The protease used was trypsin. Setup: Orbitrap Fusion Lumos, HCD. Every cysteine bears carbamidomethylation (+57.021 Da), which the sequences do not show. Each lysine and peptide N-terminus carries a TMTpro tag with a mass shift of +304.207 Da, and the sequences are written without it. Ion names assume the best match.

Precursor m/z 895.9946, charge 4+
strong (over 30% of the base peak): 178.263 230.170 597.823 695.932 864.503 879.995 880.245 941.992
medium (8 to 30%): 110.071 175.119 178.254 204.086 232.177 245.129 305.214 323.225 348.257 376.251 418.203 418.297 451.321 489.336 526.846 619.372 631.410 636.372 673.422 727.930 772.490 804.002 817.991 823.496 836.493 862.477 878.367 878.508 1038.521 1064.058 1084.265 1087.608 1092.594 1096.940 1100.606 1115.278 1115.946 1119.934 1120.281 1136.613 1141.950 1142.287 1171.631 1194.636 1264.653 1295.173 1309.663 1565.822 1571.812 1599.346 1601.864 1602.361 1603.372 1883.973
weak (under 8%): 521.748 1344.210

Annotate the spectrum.
mz,ion
175.119,y1
305.214,tag ion
348.257,a1
376.251,b1
418.203,y3
489.336,b2
597.823,y7++
619.372,internal-GKE
636.372,b3
673.422,b4-CH4SO
727.930,b8++
772.490,b5-CH4SO
836.493,b5
879.995,precursor-CH4SO++++
880.245,precursor-CH4SO++++ 13C
941.992,y13++
1064.058,y15++
1194.636,y7
1309.663,y8
1571.812,y10
1603.372,y22++

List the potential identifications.
ALM[Oxidation]TVGKEPFPTIYVDSQKENER 0.99

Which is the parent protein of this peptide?
Asparagine--tRNA ligase, cytoplasmic (Nars1, Q8BP47), residues 43 to 65.